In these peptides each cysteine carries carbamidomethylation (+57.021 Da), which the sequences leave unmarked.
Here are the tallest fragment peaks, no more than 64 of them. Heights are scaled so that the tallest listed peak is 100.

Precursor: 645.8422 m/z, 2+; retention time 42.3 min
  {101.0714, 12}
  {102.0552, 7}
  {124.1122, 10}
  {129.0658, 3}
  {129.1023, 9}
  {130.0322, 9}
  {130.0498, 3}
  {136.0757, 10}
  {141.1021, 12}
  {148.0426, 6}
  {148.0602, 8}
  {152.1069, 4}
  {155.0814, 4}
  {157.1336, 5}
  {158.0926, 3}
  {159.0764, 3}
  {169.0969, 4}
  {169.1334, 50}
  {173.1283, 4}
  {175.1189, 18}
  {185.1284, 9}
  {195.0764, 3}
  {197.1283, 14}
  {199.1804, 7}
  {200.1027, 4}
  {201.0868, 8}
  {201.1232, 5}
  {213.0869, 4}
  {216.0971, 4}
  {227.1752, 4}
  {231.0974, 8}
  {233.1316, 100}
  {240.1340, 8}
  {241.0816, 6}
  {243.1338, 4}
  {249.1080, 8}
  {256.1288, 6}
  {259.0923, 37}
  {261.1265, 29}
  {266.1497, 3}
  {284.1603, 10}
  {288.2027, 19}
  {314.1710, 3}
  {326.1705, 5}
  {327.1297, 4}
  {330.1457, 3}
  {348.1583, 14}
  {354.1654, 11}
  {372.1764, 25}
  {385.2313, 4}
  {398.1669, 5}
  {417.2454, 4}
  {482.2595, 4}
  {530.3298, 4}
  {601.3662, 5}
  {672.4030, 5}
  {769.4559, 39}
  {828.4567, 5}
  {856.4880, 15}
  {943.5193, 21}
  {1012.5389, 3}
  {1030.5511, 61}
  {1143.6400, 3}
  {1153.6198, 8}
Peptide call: M[Oxidation]ISSSPAALELR 99%
Calculated monoisotopic mass: 1289.6649 Da; Bond coverage: 11 of 11; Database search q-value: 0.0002; Precursor neutral mass: 1289.670 Da
Ions assigned: 175.1189 [y1], 288.2027 [y2], 417.2454 [y3], 530.3298 [y4], 601.3662 [y5], 672.4030 [y6], 769.4559 [y7], 385.2313 [y7^2], 856.4880 [y8], 943.5193 [y9], 1030.5511 [y10], 1143.6400 [y11], 261.1265 [b2], 348.1583 [b3], 158.0926 [y1-NH3], 1012.5389 [y10-H2O], 197.1283 [b2-CH4SO], 284.1603 [b3-CH4SO], 330.1457 [b3-H2O], 233.1316 [a2], 141.1021 [internal PA-CO], 157.1336 [internal AL-CO], 169.0969 [internal PA], 173.1283 [internal IS-CO], 185.1284 [internal AL], 201.1232 [internal IS], 240.1340 [internal PAA], 243.1338 [internal LE], 256.1288 [internal SPA], 314.1710 [internal ALE], 482.2595 [internal PAALE], 102.0552 [imm E]

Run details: Sample source (organism): Synechococcus elongatus PCC 7942 = FACHB-805. Sample details: strain: PCC 7942; material: isolated thylakoid membranes; genotype: wild type; medium: BG11; treatment: growth light (40 µmol photons m-2 s-1); time: 14 days. Protein digestion was performed with trypsin. Acquisition was done on Q Exactive.